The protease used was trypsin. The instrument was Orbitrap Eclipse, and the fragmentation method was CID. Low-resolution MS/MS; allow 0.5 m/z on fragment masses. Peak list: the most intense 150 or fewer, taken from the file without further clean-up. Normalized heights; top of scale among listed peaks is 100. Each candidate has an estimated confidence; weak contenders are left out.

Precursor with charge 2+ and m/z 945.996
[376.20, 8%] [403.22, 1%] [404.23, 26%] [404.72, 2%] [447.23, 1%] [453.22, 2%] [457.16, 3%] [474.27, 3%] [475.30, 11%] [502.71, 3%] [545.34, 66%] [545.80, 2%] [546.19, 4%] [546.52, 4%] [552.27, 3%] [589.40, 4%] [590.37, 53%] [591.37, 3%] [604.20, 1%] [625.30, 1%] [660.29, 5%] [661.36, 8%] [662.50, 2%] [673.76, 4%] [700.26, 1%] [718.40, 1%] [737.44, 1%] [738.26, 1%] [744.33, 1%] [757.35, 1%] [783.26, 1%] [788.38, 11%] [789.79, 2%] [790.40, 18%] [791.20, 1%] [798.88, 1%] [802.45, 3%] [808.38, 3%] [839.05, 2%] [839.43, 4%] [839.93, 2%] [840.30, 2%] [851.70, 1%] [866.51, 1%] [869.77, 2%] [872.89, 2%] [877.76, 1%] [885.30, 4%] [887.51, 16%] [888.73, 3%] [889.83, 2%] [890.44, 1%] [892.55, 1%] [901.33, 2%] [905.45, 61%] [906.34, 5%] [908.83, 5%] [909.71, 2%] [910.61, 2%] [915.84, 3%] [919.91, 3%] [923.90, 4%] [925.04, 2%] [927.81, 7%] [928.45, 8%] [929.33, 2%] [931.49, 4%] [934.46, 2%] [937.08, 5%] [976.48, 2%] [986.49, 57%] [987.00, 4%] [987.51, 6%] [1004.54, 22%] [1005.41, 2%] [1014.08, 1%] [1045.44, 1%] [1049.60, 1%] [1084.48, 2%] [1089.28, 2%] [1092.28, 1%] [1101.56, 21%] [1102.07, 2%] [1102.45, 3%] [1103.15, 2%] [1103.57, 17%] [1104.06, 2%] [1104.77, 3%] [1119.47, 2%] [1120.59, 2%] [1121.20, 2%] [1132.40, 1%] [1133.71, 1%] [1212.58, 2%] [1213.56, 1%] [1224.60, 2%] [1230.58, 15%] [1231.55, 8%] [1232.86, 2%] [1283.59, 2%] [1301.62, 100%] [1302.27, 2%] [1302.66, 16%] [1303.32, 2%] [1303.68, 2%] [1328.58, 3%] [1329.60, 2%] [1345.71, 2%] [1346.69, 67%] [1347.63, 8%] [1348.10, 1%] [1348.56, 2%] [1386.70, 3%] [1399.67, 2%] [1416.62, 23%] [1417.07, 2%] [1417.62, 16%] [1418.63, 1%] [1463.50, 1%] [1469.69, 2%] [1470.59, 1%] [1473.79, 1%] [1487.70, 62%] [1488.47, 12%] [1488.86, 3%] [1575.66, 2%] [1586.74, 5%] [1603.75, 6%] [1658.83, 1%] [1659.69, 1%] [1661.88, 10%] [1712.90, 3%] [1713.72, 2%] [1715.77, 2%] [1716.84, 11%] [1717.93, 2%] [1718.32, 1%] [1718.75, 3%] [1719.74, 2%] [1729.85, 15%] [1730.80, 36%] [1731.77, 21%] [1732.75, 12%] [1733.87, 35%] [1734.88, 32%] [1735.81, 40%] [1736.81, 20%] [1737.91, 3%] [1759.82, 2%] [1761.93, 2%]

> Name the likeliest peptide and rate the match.
#1 (tmtpro)-VADAEDVVQDAWLR [0.99]

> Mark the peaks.
a1 376.20
b1 404.23
y3 474.27
b2 475.30
y4 545.34
b3 590.37
b3 M+1 591.37
y5 660.29
b4 661.36
b4 M+1 662.50
y6 788.38
b5 790.40
y7 or b6-H2O 887.51
b6 905.45
b6 M+1 906.34
p-H2O++ 937.08
y8 986.49
b7 1004.54
b7 M+1 1005.41
y9 1101.56
b8 1103.57
y10-H2O 1212.58
y10 1230.58
y11-H2O 1283.59
y11 1301.62
b10-H2O 1328.58
b10 1346.69
b10 M+1 1347.63
y12 1416.62
y13 1487.70
b12-NH3 1586.74
b12 1603.75
b13 1716.84
b13 M+1 1717.93

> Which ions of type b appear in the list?
b1, b2, b3, b4, b5, b6, b7, b8, b10, b12 and b13.

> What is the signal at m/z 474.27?
The peak at m/z 474.27 is y3: the last 3 residues (WLR), charge 1+.